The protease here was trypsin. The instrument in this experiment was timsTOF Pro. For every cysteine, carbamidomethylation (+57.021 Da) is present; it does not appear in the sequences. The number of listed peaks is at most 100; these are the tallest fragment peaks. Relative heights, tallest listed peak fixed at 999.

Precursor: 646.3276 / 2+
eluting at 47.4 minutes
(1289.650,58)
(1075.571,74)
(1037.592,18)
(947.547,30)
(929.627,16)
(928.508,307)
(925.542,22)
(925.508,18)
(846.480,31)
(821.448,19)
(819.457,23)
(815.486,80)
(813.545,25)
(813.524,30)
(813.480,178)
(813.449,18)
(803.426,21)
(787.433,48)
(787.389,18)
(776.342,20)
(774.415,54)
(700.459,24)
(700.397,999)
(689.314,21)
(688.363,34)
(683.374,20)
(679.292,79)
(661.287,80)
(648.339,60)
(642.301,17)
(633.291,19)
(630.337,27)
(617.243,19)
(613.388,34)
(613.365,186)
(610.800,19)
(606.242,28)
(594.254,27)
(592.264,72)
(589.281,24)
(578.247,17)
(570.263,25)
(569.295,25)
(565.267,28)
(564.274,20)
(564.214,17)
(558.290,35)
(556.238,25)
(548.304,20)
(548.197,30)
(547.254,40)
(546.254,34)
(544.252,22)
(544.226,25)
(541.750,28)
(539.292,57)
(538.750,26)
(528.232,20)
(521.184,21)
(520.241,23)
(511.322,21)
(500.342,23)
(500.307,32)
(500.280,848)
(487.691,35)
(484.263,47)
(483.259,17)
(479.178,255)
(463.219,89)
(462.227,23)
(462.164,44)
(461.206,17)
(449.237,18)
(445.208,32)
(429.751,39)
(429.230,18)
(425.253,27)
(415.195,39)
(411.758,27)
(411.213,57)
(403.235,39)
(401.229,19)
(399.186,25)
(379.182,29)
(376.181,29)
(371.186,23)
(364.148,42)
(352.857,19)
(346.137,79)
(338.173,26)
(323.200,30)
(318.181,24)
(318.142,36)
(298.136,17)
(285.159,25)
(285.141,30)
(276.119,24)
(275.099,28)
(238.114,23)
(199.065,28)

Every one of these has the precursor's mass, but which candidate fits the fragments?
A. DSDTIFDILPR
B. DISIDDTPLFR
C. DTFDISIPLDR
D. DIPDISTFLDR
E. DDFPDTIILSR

C, that is, DTFDISIPLDR.

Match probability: 0.99
Matched peaks: 700.40 y6, 500.28 y4, 928.51 y8, 479.18 b4, 613.37 y5, 813.48 y7, 463.22 internal-FDIS, 661.29 b6-H2O, 679.29 b6, 346.14 b3-H2O, 1075.57 y9, 592.26 b5, 364.15 b3, 403.24 y3, 683.37 y6-NH3, 483.26 y4-NH3